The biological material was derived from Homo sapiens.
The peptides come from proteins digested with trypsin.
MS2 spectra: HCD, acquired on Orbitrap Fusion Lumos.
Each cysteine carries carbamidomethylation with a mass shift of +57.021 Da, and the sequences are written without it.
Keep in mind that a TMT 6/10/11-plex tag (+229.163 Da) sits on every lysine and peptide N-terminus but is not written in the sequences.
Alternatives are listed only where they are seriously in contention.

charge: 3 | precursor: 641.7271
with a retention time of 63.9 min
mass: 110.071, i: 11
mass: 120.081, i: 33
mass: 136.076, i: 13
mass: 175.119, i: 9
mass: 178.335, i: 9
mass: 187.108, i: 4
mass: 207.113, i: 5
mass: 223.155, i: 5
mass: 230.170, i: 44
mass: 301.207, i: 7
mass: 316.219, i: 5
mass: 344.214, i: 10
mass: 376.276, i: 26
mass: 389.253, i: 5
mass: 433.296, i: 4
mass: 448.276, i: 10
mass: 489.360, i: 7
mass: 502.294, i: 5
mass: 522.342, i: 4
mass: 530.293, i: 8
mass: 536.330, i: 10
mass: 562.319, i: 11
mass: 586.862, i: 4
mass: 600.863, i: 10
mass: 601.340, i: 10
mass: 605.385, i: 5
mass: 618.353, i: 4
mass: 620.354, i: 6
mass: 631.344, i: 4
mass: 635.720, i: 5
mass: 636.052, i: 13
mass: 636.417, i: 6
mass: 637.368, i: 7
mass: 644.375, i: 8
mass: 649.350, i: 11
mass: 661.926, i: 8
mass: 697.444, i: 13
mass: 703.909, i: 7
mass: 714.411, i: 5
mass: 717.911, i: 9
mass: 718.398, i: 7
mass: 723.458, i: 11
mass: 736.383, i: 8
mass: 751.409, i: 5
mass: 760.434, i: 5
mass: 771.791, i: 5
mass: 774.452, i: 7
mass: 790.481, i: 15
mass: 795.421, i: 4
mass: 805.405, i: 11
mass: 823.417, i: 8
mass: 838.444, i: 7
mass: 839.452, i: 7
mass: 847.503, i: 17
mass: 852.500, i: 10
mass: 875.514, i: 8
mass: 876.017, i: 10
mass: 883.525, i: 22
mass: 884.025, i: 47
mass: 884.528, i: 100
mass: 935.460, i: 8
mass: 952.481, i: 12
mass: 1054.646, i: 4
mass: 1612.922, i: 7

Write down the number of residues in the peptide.
A total of 10 residues.

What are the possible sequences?
NWALKESFIK, 99%

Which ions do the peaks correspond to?
* 376.276 = y1+
* 489.360 = y2+
* 723.458 = y4+
* 852.500 = y5+
* 605.385 = y6++
* 661.926 = y7++
* 697.444 = y8++
* 790.481 = y9++
* 344.214 = b1+
* 530.293 = b2+
* 714.411 = b4+
* 600.863 = b6++
* 644.375 = b7++
* 717.911 = b8++
* 774.452 = b9++
* 1054.646 = b5-NH3+
* 316.219 = a1+
* 502.294 = a2+
* 635.720 = p-H2O+++
* 636.052 = p-NH3+++
* 120.081 = F immonium
* 230.170 = intact tag
Looks chimeric with: AFNSSSFNSNTFLTR (3+), giving y1+ 175.119, y3+ 389.253, b2+ 448.276, b3+ 562.319, y5+ 637.368, b4+ 649.350, b5+ 736.383, y6+ 751.409, b6+ 823.417, y7+ 838.444, y8+ 952.481